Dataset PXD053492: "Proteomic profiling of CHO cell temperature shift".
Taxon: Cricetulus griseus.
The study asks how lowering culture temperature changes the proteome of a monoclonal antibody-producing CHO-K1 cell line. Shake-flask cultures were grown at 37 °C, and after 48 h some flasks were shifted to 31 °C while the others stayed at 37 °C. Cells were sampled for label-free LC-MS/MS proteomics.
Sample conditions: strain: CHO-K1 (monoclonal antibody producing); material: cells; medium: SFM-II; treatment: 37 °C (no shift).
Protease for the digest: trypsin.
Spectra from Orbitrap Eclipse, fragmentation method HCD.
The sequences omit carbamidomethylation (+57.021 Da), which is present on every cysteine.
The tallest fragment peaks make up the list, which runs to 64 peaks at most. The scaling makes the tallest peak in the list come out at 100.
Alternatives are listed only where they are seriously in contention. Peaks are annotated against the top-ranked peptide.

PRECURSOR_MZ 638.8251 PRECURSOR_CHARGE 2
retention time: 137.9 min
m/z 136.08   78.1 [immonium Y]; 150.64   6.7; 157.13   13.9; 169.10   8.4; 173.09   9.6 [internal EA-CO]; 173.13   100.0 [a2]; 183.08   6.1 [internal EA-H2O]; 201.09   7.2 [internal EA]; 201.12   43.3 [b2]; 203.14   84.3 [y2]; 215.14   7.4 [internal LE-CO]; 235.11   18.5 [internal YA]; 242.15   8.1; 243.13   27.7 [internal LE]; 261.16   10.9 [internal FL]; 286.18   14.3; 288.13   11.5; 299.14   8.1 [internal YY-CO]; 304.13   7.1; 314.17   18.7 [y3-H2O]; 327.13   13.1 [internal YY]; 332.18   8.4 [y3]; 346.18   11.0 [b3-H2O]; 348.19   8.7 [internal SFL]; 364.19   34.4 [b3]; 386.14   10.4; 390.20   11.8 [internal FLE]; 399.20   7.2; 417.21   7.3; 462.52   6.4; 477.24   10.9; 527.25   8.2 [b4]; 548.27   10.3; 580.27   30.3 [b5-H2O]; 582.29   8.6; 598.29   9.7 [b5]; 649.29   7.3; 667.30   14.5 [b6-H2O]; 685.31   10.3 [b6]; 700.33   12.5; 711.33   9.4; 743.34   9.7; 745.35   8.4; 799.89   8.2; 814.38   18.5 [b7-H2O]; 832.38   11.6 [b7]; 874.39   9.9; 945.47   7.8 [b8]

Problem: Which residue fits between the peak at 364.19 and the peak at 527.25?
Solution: A difference of 163.06 is observed; it matches tyrosine (Y), residue mass 163.06.

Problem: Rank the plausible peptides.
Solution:
#1 SLYYASFLEAL, probability 0.99

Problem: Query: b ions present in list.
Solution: b2, b3, b4, b5, b6, b7 and b8.